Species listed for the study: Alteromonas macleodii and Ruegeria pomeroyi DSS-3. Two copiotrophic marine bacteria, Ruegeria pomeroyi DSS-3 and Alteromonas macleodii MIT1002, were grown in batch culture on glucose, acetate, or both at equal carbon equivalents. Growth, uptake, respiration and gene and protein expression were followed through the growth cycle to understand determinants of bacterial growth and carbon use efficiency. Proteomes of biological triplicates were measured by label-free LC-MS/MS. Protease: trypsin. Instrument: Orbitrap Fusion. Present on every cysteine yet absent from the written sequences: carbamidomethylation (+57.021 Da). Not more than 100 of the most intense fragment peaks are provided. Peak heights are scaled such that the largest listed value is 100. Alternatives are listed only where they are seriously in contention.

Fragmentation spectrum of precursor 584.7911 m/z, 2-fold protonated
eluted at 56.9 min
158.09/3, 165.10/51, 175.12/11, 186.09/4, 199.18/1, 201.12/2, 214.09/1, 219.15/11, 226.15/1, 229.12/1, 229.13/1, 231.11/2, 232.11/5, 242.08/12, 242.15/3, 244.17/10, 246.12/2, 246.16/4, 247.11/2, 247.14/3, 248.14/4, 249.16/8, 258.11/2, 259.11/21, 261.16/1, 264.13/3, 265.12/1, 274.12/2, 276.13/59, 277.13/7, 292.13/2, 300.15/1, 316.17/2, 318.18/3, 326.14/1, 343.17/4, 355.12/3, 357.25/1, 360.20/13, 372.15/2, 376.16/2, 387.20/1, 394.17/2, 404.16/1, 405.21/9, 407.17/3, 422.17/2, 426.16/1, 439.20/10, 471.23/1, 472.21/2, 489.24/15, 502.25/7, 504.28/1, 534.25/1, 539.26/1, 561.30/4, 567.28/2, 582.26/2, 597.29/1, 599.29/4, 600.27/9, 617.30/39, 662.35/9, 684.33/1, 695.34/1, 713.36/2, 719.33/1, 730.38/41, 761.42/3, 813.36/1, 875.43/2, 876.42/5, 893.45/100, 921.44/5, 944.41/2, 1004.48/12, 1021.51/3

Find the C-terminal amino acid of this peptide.
R, arginine.

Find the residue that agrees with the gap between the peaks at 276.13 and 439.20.
A residue mass of 163.06, that of tyrosine (Y), matches the observed gap of 163.07.

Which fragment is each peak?
893.45 is y7, 276.13 is b2, 730.38 is y6, 617.30 is y5, 259.11 is b2-NH3, 489.24 is y4, 360.20 is y3, 1004.48 is y8-NH3, 175.12 is y1, 439.20 is b3, 600.27 is y5-NH3, 502.25 is y8-H2O^2, 876.42 is y7-NH3, 599.29 is y5-H2O, 343.17 is y3-NH3, 248.14 is a2, 246.16 is y2, 1021.51 is y8, 158.09 is y1-NH3, 242.15 is internal IQ, 264.13 is internal QY-CO, 258.11 is internal QE, 372.15 is internal QEN, 422.17 is b3-NH3, 292.13 is internal QY, 472.21 is y4-NH3, 713.36 is y6-NH3, 875.43 is y7-H2O, 300.15 is y5-H2O^2, 471.23 is y4-H2O, 534.25 is internal YIQE, 229.13 is y2-NH3

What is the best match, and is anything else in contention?
FQYIQENAR (very strong, 99%)
Further peaks fit a co-eluting peptide: FVCVTGVSGGGK, charge 2, m/z 584.30; its peaks: 247.14 is b2, 261.16 is y3, 318.18 is y4, 405.21 is y5, 407.17 is b3, 504.28 is y6, 561.30 is y7, 662.35 is y8, 761.42 is y9, 921.44 is y10